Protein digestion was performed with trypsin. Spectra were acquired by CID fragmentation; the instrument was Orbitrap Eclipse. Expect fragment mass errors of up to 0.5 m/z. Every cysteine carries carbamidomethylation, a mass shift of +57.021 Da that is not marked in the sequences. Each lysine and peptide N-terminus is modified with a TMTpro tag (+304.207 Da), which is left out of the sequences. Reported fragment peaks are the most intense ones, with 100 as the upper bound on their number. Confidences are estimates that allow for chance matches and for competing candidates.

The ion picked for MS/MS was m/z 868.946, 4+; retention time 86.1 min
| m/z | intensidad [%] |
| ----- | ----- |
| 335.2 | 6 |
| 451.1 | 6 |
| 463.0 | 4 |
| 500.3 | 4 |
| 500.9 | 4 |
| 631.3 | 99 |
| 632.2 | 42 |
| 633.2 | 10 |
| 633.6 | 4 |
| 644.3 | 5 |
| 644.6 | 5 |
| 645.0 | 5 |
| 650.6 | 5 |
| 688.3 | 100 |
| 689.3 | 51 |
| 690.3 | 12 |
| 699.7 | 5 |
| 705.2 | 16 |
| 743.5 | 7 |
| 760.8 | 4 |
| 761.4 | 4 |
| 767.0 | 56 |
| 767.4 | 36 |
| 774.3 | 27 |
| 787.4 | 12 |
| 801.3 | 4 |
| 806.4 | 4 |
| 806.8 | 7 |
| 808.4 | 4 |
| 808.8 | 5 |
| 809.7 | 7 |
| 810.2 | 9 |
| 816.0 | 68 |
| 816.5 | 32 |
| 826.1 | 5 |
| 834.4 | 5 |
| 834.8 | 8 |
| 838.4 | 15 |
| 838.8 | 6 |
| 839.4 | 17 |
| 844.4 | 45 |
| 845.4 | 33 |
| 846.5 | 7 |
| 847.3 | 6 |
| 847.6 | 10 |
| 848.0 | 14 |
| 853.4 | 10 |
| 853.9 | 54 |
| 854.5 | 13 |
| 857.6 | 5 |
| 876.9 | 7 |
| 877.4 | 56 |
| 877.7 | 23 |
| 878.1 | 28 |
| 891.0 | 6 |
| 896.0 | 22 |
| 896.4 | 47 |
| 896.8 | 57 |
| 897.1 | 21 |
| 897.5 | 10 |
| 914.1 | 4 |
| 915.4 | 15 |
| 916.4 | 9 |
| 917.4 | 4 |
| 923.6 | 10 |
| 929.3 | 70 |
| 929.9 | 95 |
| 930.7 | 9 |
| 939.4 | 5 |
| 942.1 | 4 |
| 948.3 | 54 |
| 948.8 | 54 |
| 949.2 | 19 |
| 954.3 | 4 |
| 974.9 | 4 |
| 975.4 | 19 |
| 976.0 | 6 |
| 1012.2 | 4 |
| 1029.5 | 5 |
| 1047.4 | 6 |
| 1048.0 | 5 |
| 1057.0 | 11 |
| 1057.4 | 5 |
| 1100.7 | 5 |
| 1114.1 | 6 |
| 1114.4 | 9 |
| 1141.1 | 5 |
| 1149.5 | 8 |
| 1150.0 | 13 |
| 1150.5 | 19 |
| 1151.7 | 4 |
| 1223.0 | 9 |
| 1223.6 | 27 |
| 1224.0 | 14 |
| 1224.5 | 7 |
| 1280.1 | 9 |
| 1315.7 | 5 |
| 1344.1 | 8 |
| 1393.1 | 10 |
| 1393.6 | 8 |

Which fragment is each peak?
mz,ion
335.2,y2
631.3,y5
632.2,y5 13C
688.3,y6
689.3,y6 13C
774.3,b9^2+
787.4,y7
801.3,b5
838.4,b10^2+
844.4,y8
896.4,b11^2+
915.4,y9
916.4,y9 13C
929.9,y23^3+
975.4,b13^2+
1057.0,b14^2+
1114.1,b15^2+
1150.0,b16^2+
1223.6,b17^2+
1280.1,b18^2+
1344.1,b20^2+
1393.1,b21^2+

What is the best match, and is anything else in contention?
VAPNDVVDKEDSAYDAFLAGVGPAQCR [near certain]

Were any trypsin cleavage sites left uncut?
Yes, 1: after K9.

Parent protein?
Secreted tripeptidyl aminopeptidase (KY5_2903c, A0A291Q868), residues 208 to 234.

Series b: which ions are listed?
b5, b9, b10, b11, b13, b14, b15, b16, b17, b18, b20 and b21.

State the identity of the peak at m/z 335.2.
At m/z 335.2: y2, corresponding to the last 2 residues (CR), charge 1+.